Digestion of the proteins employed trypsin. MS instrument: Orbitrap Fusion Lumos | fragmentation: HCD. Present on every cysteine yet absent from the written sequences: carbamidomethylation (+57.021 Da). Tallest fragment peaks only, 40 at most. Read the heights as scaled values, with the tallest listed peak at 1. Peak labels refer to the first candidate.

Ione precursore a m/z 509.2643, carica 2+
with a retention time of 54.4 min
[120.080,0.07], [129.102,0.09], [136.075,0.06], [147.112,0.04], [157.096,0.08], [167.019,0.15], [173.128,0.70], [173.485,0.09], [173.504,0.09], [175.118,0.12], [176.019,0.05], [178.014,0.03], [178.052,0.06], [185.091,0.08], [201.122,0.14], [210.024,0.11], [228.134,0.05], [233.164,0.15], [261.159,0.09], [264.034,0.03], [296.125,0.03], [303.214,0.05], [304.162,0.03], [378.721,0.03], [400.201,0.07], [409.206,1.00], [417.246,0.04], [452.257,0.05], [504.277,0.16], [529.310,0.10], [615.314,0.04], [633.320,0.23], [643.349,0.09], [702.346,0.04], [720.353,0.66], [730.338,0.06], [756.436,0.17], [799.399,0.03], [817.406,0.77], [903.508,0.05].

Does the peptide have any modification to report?
No, there is none to report.

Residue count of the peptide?
Peptide length = 9 residues.

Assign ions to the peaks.
175.118 (y1 +R), 304.162 (y2 +E), 417.246 (y3 +L), 504.277 (y4 +S), 633.320 (y5 +E), 720.353 (y6 +S), 817.406 (y7 +P), 409.206 (y7(2+)), 201.122 (b2 +SL), 615.314 (y5-H2O), 702.346 (y6-H2O), 799.399 (y7-H2O), 400.201 (y7-H2O(2+)), 173.128 (a2), 157.096 (int(PS-CO)), 185.091 (int(PS))

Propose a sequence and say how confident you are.
#1 SLPSESLER, almost certain

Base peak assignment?
m/z: 409.206 | Ion: y7(2+) | Description: the last 7 residues (PSESLER), charge 2+

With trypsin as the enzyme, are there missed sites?
No, none.

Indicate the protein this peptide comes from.
DENN domain-containing protein 4C (Dennd4c, A6H8H2), residues 1874 to 1882.

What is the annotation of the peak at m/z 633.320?
At m/z 633.320 the ion is y5, which denotes the last 5 residues (ESLER), charge 1+.